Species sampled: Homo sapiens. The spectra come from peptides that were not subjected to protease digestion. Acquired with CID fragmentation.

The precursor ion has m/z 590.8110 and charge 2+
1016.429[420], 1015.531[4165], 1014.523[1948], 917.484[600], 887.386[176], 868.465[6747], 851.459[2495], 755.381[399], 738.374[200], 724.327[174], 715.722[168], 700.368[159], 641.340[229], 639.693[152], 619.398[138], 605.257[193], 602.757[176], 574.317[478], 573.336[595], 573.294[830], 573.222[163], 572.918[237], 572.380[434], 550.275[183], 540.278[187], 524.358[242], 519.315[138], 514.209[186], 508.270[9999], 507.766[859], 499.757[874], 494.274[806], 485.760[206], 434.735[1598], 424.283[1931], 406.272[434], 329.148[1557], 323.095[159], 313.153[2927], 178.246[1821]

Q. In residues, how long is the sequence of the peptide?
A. Length: 9 residues.

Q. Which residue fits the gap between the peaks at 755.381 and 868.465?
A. The spacing of 113.084 matches leucine or isoleucine (L/I), whose residue mass is 113.084.

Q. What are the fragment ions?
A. 313.153 (y2+); 540.278 (y4+); 641.340 (b5+); 755.381 (b6+); 868.465 (b7+); 434.735 (b7++); 1015.531 (b8+); 508.270 (b8++); 499.757 (b8-NH3++)

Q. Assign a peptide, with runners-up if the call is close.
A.
1) HYLNLNLFF (high)
Apparently also in the isolation window: QYDGIFYEF (2+, m/z 591.26): 605.257 (y4+); 724.327 (b6+); 887.386 (b7+); 1016.429 (b8+)